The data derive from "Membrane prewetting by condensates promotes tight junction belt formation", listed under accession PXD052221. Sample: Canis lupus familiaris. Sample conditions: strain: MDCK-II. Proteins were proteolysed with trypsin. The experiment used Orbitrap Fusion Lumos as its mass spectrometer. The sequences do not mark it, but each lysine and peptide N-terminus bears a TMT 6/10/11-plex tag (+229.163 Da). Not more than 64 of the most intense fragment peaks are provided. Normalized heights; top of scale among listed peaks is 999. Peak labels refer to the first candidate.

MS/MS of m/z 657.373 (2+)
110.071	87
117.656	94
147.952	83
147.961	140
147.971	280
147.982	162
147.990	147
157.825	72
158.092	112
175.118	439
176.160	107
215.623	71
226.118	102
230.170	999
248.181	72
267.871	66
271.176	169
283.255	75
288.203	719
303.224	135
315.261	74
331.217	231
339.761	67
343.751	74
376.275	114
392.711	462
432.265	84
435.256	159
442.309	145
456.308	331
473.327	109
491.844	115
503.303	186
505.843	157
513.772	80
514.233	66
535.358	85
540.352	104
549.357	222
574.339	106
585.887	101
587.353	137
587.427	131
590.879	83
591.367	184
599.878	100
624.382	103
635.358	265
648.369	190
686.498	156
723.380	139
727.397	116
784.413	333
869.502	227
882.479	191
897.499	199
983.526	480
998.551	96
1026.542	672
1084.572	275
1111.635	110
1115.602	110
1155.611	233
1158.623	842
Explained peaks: y1 +R at 175.118 | y2 +L at 288.203 | y5 +GLE at 587.353 | y8 +AAH[Oxidation] at 882.479 | y9 +T at 983.526 | b1 +T at 331.217 | b2 +T at 432.265 | b3 +A at 503.303 | b4 +A at 574.339 | b5 +H[Oxidation] at 727.397 | b6 +G at 784.413 | b6^2 at 392.711 | b7 +L at 897.499 | b8 +E at 1026.542 | b8^2 at 513.772 | y1-NH3 at 158.092 | y2-NH3 at 271.176 | y6-NH3 at 723.380 | a1 at 303.224 | a7 at 869.502 | a8 at 998.551 | parent-H2O^2 at 648.369 | Imm-H at 110.071 | cleaved tag at 230.170
Peptide: TTAAH[Oxidation]GLELR
Assignment confidence: highly likely
Elemental formula: C53[13C]4H97N16[15N]O18 | Theoretical neutral mass: 1312.7302 Da | Protein's organism: Canis lupus | Neutral mass: 1312.731 Da